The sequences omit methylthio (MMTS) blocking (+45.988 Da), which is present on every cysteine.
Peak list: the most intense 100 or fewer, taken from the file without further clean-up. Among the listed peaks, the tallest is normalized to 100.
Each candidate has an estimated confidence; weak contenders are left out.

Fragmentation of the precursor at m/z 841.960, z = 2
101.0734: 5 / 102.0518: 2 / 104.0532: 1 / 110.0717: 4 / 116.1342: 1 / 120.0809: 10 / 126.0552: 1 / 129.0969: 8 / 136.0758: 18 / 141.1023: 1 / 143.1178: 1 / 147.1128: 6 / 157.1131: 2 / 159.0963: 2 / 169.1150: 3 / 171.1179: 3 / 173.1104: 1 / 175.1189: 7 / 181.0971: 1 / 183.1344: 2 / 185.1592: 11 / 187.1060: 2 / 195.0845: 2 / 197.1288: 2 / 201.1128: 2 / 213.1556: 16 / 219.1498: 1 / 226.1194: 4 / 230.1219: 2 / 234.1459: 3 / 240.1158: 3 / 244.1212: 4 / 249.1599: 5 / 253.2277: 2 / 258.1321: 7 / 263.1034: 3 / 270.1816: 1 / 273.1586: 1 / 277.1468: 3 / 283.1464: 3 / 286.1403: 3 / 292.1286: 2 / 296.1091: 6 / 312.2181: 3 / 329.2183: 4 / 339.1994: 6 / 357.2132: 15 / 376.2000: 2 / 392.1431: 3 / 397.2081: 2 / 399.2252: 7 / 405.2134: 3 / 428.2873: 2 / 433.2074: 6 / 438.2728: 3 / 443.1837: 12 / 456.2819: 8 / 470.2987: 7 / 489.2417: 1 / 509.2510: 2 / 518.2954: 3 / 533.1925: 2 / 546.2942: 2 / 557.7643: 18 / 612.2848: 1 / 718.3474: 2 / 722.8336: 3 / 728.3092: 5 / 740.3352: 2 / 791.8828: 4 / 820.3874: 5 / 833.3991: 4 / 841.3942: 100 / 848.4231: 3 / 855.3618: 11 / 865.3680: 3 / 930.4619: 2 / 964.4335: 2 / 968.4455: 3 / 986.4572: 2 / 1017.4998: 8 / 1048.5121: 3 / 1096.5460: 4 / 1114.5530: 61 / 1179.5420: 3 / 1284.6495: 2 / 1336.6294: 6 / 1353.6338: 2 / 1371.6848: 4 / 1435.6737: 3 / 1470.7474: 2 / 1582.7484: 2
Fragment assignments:
147.1128 → y1
833.3991 → y7
1017.4998 → y9
509.2510 → y9++
1114.5530 → y10
1284.6495 → y12
1371.6848 → y13
1470.7474 → y14
213.1556 → b2
456.2819 → b5
357.2132 → y3-H2O
1096.5460 → y10-H2O
438.2728 → b5-H2O
428.2873 → a5
Rank 1: VIVSGLPPSGSWQDLK, very high
Chemical formula: C77H123N19O23; Monoisotopic mass: 1681.9039 Da; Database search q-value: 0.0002; Protein match: Serine/arginine-rich splicing factor 1 (SRSF1, Q5ZML3); Residues: 123-138; Species: Gallus gallus; Neutral mass: 1681.905 Da

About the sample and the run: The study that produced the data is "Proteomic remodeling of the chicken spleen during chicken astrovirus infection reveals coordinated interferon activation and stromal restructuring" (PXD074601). Taxon: Gallus gallus. Conditions of this sample: strain: specific-pathogen-free White Leghorn; material: spleen; time: 4 days post-infection. Cleavage enzyme: trypsin. The peptides were measured on Q Exactive.